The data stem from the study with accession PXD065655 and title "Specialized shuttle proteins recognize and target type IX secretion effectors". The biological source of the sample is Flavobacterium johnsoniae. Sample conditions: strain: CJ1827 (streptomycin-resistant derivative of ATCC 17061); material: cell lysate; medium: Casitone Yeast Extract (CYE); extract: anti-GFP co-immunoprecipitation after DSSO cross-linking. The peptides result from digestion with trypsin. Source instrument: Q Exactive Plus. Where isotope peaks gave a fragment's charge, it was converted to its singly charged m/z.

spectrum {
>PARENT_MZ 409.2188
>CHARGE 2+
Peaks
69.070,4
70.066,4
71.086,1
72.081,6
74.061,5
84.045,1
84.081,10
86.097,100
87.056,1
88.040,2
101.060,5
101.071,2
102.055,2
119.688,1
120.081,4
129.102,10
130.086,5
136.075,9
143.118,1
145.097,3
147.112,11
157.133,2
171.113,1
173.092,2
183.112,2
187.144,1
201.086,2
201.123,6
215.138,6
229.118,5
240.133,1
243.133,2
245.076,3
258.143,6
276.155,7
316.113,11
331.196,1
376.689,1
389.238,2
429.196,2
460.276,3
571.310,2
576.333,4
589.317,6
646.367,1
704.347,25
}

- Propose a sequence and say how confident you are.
  IDEAIEK
Posterior probability: 99%

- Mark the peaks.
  {"imm E-H2O": 84.05, "imm K-NH3": 84.08, "imm L/I": 86.10, "imm D": 88.04, "imm E": 102.06, "y1-H2O": 129.10, "y1-NH3": 130.09, "y1": 147.11, "internal-EA-CO": 173.09, "internal-EA": 201.09, "a2": 201.12, "internal-IE-CO": 215.14, "b2": 229.12, "internal-IE": 243.13, "internal-DE": 245.08, "y2-H2O": 258.14, "y2": 276.16, "internal-DEA": 316.11, "y3": 389.24, "b4": 429.20, "y4": 460.28, "y5-H2O": 571.31, "y5": 589.32, "y6": 704.35}

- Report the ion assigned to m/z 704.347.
  m/z 704.347 represents y6, namely the last 6 residues (DEAIEK), charge 1+.

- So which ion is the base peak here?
  Identity of m/z 86.097: imm L/I - the immonium ion of leucine or isoleucine.

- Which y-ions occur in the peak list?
  y1, y2, y3, y4, y5 and y6.